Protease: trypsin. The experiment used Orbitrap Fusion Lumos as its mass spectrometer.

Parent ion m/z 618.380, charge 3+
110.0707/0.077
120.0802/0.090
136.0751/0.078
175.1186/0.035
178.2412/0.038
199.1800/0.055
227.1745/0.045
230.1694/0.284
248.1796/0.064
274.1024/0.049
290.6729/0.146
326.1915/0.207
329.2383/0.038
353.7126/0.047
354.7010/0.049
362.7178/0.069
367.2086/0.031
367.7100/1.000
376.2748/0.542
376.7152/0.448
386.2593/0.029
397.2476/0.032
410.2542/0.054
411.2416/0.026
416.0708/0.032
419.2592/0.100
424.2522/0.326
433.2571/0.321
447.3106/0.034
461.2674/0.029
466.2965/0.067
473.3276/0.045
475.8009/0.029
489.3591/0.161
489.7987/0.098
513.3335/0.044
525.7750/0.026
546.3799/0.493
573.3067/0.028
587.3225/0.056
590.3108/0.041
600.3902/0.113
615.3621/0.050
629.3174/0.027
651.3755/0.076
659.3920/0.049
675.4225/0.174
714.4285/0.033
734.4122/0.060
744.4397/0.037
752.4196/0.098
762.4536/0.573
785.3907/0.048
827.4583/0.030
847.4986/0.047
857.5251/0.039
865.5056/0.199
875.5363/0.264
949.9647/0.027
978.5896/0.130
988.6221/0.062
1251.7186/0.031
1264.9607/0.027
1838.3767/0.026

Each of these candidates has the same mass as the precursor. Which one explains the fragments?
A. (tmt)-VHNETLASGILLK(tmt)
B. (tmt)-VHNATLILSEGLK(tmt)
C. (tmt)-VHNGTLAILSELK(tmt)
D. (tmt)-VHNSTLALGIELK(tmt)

B
Matched ions (b and y): 5 for A, 18 for B, 5 for C and 5 for D.

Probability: 99%
Annotation:
mz,ion
376.2748,y(1)
489.3591,y(2)
546.3799,y(3)
675.4225,y(4)
762.4536,y(5)
875.5363,y(6)
988.6221,y(7)
329.2383,b(1)
466.2965,b(2)
290.6729,b(3)^2
651.3755,b(4)
326.1915,b(4)^2
752.4196,b(5)
376.7152,b(5)^2
865.5056,b(6)
433.2571,b(6)^2
978.5896,b(7)
489.7987,b(7)^2
744.4397,y(5)-H2O
857.5251,y(6)-H2O
734.4122,b(5)-H2O
367.7100,b(5)-H2O^2
847.4986,b(6)-H2O
424.2522,b(6)-H2O^2
199.1800,internal LI-CO
227.1745,internal LI
274.1024,internal SEG
110.0707,Imm-H
230.1694,tag ion